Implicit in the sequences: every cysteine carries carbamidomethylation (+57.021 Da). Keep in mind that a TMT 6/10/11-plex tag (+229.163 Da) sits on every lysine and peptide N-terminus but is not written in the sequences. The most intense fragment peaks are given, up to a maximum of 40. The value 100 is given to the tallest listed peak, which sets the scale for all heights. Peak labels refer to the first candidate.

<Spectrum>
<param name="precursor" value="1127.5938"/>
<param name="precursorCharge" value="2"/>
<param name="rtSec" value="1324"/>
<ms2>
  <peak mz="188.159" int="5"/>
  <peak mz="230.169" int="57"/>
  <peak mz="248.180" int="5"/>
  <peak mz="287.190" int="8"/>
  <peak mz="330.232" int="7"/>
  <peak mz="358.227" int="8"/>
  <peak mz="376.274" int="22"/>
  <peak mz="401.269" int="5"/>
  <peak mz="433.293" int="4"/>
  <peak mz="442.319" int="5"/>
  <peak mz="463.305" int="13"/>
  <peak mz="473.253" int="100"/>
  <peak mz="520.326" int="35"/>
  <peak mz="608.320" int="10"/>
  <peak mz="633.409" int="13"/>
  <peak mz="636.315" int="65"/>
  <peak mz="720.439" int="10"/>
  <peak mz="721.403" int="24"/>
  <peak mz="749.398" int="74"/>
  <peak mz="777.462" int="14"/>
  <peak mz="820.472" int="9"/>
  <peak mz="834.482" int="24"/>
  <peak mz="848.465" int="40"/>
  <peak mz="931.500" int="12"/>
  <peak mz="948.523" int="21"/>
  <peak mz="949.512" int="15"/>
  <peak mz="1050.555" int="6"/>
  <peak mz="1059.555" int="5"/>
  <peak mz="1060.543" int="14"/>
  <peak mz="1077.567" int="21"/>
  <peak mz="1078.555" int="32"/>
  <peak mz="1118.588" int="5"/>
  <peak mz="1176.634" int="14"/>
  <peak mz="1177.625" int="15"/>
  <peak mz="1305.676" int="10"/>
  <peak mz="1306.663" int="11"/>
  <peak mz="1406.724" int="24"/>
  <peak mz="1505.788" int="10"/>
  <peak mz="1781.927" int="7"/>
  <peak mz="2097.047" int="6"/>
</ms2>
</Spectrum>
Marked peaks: {"376.27": "y1", "463.31": "y2", "520.33": "y3", "633.41": "y4", "720.44": "y5", "777.46": "y6", "834.48": "y7", "948.52": "y8", "1077.57": "y9", "1176.63": "y10", "1305.68": "y11", "1406.72": "y12", "1505.79": "y13", "1781.93": "y15", "287.19": "b1", "358.23": "b2", "473.25": "b3", "636.32": "b4", "749.40": "b5", "848.47": "b6", "949.51": "b7", "1078.56": "b8", "1177.63": "b9", "1306.66": "b10", "1059.56": "y9-H2O", "931.50": "b7-H2O", "1060.54": "b8-H2O", "330.23": "a2", "608.32": "a4", "721.40": "a5", "820.47": "a6", "1050.56": "a8", "1118.59": "parent-H2O²⁺", "230.17": "cleaved tag"}
Proposed peptide: GADYLVTEVENGGSLGSK, probability 0.99
PTMs: only the fixed ones; Formula: C92[13C]8H162N22[15N]2O34; Calculated monoisotopic mass: 2253.1894 Da; Precursor mass error: -7.3 ppm; Backbone bonds with an ion: 17 of 17; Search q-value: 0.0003; Precursor neutral mass: 2253.173 Da; Order not shown by the fragments: none

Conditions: The proteins were cleaved with trypsin. The experiment used HCD for fragmentation.